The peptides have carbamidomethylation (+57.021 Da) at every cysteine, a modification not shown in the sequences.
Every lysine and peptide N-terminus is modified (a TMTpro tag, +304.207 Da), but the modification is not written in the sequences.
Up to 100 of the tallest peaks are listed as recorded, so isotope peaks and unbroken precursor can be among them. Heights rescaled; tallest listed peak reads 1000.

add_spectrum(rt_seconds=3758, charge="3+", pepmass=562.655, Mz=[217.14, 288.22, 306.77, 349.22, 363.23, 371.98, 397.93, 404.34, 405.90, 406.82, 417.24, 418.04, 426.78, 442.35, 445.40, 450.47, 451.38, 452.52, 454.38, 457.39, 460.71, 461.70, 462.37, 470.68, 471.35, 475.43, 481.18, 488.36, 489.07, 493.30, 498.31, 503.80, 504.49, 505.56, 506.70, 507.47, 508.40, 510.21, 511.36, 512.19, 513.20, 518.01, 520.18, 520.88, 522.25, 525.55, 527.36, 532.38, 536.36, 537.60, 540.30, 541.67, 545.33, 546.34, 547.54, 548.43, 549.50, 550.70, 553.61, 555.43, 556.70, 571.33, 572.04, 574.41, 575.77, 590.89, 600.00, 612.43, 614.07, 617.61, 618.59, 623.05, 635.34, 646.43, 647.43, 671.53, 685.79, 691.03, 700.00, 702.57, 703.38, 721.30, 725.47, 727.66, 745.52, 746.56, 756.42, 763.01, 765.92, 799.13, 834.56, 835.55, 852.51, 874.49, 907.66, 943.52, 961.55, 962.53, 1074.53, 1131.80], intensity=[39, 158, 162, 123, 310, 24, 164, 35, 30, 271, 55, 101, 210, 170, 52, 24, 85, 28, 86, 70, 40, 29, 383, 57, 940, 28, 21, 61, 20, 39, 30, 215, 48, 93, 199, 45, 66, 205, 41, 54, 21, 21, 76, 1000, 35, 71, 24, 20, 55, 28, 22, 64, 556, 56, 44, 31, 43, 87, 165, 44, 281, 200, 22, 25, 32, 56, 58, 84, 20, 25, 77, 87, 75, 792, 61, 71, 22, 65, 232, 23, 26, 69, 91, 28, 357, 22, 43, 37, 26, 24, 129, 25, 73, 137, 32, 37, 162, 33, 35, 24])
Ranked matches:
1. HLGLSEVTGAELR, probability 0.99
PTMs: only the fixed ones; Monoisotopic mass: 1684.9433 Da; Backbone bonds with an ion: 11 of 12; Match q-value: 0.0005; Order not fixed by the main ion series: L12-R13
Interpreted peaks: 520.88 = b7²⁺ | 471.35 = b6²⁺ | 646.43 = y6 | 545.33 = y5 | 462.37 = b6-H2O²⁺ | 745.52 = y7 | 363.23 = b4²⁺ | 556.70 = p-H2O³⁺ | 406.82 = b5²⁺ | 700.00 = b11²⁺ | 571.33 = b8²⁺ | 442.35 = b1 | 306.77 = b3²⁺ | 961.55 = y9 | 288.22 = y2 | 874.49 = y8 | 725.47 = b4 | 623.05 = y12²⁺ | 612.43 = b3 | 647.43 = y6+i | 488.36 = y4 | 546.34 = y5+i | 417.24 = y3 | 555.43 = b2 | 1074.53 = y10 | 962.53 = y9+i | 746.56 = y7+i

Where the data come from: Organism(s): Streptomyces venezuelae. The study asks how the response regulator MtrA controls development in Streptomyces venezuelae, whose deletion mutant is bald on R2YE but sporulates on MYM agar. Wild-type and mtrA deletion strains were grown on MYM or R2YE (without glucose) agar and compared by TMT-multiplexed proteomics. The sample: strain: NRRL B-65442; material: mycelium from agar colonies; time: 5 days; mixed channels: wild type and mtrA deletion, each on MYM agar and R2YE agar; genome: NZ_CP018074.1. The digestion used trypsin. Mass spectrometer Orbitrap Eclipse, fragmentation CID. The fragment scans are low resolution (about ±0.5 m/z).